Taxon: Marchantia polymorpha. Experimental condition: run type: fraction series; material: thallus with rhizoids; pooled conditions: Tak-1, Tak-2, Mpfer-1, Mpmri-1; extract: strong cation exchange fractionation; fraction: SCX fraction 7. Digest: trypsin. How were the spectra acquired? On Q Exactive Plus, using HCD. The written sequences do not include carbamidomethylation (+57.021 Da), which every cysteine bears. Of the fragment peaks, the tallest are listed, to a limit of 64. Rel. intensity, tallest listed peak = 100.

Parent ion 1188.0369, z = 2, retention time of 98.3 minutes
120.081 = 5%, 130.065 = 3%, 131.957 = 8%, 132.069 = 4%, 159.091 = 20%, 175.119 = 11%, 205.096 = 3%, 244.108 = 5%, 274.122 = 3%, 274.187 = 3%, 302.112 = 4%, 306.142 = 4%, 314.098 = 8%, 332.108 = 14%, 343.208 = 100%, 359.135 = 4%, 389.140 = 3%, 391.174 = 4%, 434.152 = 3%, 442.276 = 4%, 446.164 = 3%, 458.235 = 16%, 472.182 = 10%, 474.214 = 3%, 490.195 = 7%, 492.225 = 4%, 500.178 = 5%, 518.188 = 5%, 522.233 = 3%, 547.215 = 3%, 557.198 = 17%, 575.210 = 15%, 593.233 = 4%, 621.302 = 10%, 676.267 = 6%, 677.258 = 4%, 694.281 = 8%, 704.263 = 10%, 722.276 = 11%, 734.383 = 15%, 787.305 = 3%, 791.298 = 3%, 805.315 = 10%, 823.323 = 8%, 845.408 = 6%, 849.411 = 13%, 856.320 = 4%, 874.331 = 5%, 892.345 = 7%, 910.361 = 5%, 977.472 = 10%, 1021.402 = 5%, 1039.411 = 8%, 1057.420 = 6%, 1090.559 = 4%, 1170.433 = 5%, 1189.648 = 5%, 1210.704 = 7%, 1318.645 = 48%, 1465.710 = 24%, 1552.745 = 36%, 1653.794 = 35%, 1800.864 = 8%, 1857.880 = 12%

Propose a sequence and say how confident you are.
  ESDWGFTSFMPLQDLYDPAR (confident, 98%)

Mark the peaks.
[(120.081, "imm(F)"), (159.091, "imm(W)"), (175.119, "y1+"), (205.096, "internal GF"), (244.108, "internal WG"), (302.112, "internal DW"), (306.142, "internal GFT"), (314.098, "b3-H2O+"), (332.108, "b3+"), (343.208, "y3+"), (359.135, "internal DWG"), (391.174, "internal WGF"), (446.164, "internal SDWG"), (458.235, "y4+"), (490.195, "a4+"), (492.225, "internal WGFT"), (500.178, "b4-H2O+"), (518.188, "b4+"), (547.215, "a5+"), (557.198, "b5-H2O+"), (575.210, "b5+"), (621.302, "y5+"), (694.281, "a6+"), (704.263, "b6-H2O+"), (722.276, "b6+"), (734.383, "y6+"), (805.315, "b7-H2O+"), (823.323, "b7+"), (849.411, "y7+"), (892.345, "b8-H2O+"), (910.361, "b8+"), (977.472, "y8+"), (1039.411, "b9-H2O+"), (1057.420, "b9+"), (1090.559, "y9+"), (1318.645, "y11+"), (1465.710, "y12+"), (1552.745, "y13+"), (1653.794, "y14+"), (1800.864, "y15+"), (1857.880, "y16+")]

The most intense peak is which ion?
The signal at m/z 343.208 corresponds to y3+, namely the last 3 residues (PAR), charge 1+.